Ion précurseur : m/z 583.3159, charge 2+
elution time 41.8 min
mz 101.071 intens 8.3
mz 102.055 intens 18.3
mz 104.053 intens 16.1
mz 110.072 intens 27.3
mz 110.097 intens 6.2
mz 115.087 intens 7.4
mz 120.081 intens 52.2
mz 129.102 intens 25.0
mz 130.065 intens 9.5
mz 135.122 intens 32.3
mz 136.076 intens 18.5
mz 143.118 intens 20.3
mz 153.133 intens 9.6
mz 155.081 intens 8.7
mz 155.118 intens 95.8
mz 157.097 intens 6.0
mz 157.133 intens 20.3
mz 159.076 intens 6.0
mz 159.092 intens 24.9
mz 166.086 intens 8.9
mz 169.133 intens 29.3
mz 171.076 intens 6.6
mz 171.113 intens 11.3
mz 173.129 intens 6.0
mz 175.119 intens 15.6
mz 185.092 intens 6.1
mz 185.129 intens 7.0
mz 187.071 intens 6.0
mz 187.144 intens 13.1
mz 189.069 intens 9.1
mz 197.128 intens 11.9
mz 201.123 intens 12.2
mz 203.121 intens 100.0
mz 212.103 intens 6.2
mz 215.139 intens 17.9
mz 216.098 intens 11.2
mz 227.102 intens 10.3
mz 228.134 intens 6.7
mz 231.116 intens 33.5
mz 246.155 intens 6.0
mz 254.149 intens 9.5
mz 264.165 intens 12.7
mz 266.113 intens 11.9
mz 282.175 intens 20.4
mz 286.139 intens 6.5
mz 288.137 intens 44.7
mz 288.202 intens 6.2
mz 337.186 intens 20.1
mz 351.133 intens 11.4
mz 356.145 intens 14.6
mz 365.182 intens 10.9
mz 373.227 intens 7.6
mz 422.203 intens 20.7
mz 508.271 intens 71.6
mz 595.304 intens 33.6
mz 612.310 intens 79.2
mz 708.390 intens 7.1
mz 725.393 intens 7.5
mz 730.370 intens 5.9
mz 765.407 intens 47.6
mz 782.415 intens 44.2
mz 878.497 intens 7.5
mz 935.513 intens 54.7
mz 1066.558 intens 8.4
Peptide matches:
1. VMGLGLSPEEK[Label:13C(6)] - near certain
PTMs: a heavy SILAC label on K11
Chemical formula: C44[13C]6H86N12O17S
Calculated mass: 1164.6156 Da
Mass error: +1.4 ppm
Share of listed intensity explained: 41%
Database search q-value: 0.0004
Precursor neutral mass: 1164.617 Da
Order taken from the database: P8-E9
Annotated peaks:
- Imm-E, 102.055
- Imm-M, 104.053
- y1-H2O, 135.122
- y1, 153.133
- a2, 203.121
- internal GLG, 228.134
- b2, 231.116
- y2-H2O, 264.165
- y2, 282.175
- b3, 288.137
- internal PEE, 356.145
- y4, 508.271
- y5, 595.304
- y6, 708.390
- y7, 765.407
- y8, 878.497
- y9, 935.513
- y10, 1066.558

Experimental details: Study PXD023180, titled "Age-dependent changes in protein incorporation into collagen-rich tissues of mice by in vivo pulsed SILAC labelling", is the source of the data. The biological source of the sample is Mus musculus. Sample details: treatment: pulsed SILAC heavy lysine diet. The protease used was trypsin. Note that fragmentation was by HCD.